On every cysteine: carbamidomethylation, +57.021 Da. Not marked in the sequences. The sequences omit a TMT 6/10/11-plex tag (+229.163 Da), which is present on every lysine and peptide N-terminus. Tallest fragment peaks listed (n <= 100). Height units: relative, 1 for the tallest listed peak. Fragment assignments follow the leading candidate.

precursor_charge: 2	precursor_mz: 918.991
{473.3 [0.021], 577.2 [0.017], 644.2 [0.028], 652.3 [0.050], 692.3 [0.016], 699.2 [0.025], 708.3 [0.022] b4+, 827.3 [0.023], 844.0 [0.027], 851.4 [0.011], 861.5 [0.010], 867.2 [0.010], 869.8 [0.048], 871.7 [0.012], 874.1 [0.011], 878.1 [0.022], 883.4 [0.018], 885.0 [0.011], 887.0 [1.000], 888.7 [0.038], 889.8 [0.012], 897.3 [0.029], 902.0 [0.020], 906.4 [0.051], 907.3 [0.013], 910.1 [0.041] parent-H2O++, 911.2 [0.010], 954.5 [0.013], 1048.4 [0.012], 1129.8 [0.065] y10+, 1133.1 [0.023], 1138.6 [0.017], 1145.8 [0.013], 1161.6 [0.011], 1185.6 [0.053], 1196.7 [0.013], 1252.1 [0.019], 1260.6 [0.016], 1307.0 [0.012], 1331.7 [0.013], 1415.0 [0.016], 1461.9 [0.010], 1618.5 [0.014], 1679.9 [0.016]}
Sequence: EM[+15.9949]SN[+0.9840]NLLLVTGPFR (0.55)
Observed mass: 1835.967 Da

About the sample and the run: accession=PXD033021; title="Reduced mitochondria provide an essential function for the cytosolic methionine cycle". In terms of species, the sample is from Paratrimastix pyriformis. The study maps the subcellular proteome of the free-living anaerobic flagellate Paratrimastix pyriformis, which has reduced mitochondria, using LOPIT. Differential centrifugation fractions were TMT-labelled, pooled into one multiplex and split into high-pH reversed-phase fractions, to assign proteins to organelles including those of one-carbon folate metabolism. The peptides come from proteins digested with trypsin. The fragmentation method was CID, and the measurements were made on Orbitrap Fusion. Fragment masses are of low resolution, good to about 0.5 m/z.